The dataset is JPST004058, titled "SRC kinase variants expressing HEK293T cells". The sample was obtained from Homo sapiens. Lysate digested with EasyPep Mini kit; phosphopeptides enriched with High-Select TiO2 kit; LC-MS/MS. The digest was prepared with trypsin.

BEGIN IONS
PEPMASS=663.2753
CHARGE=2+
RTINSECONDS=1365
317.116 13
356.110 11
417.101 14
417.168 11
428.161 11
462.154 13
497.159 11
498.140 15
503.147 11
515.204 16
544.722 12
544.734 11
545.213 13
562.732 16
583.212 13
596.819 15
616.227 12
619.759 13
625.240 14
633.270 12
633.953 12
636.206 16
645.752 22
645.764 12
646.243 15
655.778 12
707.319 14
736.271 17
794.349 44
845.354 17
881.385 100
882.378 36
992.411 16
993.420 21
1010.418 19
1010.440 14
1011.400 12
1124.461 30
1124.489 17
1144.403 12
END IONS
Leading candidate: SNNESSFY(+79.97)AVK, firm
Formula: C54H81N14O23P | Calculated mass: 1324.5337 Da | Precursor mass error: +1.8 ppm | Order taken from the database: F7-K11
Peak identities: 562.732 = y9++, 619.759 = y10++, 707.319 = y5, 794.349 = y6, 881.385 = y7, 992.411 = y8-H2O, 1010.418 = y8, 1124.461 = y9